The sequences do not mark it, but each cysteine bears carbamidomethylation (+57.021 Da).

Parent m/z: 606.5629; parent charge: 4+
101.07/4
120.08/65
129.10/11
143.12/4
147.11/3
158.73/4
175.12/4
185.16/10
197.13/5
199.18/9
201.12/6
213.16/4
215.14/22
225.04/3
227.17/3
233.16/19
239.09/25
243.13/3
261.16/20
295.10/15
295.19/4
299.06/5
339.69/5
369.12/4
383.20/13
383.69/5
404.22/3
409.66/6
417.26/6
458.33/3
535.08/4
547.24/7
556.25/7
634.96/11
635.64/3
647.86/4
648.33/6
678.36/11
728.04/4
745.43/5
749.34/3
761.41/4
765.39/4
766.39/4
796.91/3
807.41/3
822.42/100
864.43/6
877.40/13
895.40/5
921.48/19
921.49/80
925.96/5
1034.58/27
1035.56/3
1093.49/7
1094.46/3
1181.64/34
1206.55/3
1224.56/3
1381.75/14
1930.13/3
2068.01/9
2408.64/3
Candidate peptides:
- ELICHNQFSLFLVGSGGFGGKR, probability 0.99
PTMs: only the fixed ones | Molecular formula: C109H167N31O30S | Share of listed intensity explained: 71% | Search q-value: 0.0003 | From protein: Peroxisomal multifunctional enzyme type 2 (HSD17B4, P51659) | Protein's organism: Homo sapiens | Order not shown by the fragments: E1-L2, C4-Q7, G16-F18, G19-K21
Ions assigned:
101.07/4 = imm Q
120.08/65 = imm F
129.10/11 = ?
143.12/4 = ?
147.11/3 = ?
158.73/4 = ?
175.12/4 = y1
185.16/10 = internal LV-28
197.13/5 = ?
199.18/9 = internal LI-28
201.12/6 = internal SL
213.16/4 = internal LV
215.14/22 = a2
225.04/3 = ?
227.17/3 = internal LI
233.16/19 = internal LF-28
239.09/25 = ?
243.13/3 = b2
261.16/20 = internal LF
295.10/15 = ?
295.19/4 = ?
299.06/5 = ?
339.69/5 = y7^2+
369.12/4 = ?
383.20/13 = y8^2+
383.69/5 = ?
404.22/3 = ?
409.66/6 = ?
417.26/6 = y4
458.33/3 = ?
535.08/4 = ?
547.24/7 = ?
556.25/7 = b9-18^2+
634.96/11 = ?
635.64/3 = ?
647.86/4 = y13^2+
648.33/6 = ?
678.36/11 = y7
728.04/4 = ?
745.43/5 = ?
749.34/3 = b6-18
761.41/4 = ?
765.39/4 = y8
766.39/4 = ?
796.91/3 = ?
807.41/3 = ?
822.42/100 = y9
864.43/6 = b15-18^2+
877.40/13 = b7-18
895.40/5 = b7
921.48/19 = ?
921.49/80 = y10
925.96/5 = ?
1034.58/27 = y11
1035.56/3 = ?
1093.49/7 = ?
1094.46/3 = ?
1181.64/34 = y12
1206.55/3 = ?
1224.56/3 = ?
1381.75/14 = y14
1930.13/3 = ?
2068.01/9 = y19
2408.64/3 = ?

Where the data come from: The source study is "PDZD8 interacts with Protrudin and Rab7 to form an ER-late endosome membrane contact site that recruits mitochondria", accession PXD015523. The sample comes from Homo sapiens. Proteins were proteolysed with trypsin. MS instrument: Q Exactive Plus. The peak lists were processed by MaxQuant, which moves fragments of known charge to their 1+ m/z.